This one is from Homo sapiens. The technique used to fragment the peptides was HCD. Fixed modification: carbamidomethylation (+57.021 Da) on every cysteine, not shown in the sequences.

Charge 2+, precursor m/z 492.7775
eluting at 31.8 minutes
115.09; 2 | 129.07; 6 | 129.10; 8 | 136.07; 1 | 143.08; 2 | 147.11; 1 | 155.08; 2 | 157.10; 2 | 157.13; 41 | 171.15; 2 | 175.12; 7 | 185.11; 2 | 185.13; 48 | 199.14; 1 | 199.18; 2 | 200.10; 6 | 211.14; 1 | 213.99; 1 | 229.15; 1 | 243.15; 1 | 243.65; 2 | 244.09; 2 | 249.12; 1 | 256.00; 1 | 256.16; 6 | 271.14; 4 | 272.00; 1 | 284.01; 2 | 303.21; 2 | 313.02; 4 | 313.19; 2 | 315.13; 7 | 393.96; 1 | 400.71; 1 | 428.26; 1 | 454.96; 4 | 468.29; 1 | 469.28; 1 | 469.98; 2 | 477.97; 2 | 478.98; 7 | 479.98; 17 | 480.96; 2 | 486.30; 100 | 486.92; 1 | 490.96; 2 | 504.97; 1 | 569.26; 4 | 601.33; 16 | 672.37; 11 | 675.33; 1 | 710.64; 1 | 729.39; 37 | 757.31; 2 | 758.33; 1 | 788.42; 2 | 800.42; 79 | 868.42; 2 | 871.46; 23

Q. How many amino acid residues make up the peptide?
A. The peptide has 10 residues.

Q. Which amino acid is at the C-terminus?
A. Arginine, R.

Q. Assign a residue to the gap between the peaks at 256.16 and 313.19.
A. Gap: 57.03 | Match: glycine (G) | Residue mass: 57.02

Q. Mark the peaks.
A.
- y(1), 175.12
- y(4), 486.30
- y(5), 601.33
- y(6), 672.37
- y(7), 729.39
- y(8), 800.42
- y(8)++, 400.71
- y(9), 871.46
- b(2), 185.13
- b(3), 256.16
- b(4), 313.19
- y(4)-H2O, 468.29
- y(4)-NH3, 469.28
- a(2), 157.13
- int AA-CO, 115.09
- int AG, 129.07
- int AA, 143.08
- int AAG, 200.10
- int GAD, 244.09
- int AAGA, 271.14
- int AGAD, 315.13

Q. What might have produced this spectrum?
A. LAAGADPTLR
Estimated confidence: 99%

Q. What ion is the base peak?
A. Peak m/z 486.30 -> y(4): the last 4 residues (PTLR), charge 1+.

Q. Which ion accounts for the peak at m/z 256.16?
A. mz=256.16; ion=b(3); description=the first 3 residues (LAA), charge 1+

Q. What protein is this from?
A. NF-kappa-B inhibitor delta (NFKBID, Q8NI38), residues 268 to 277.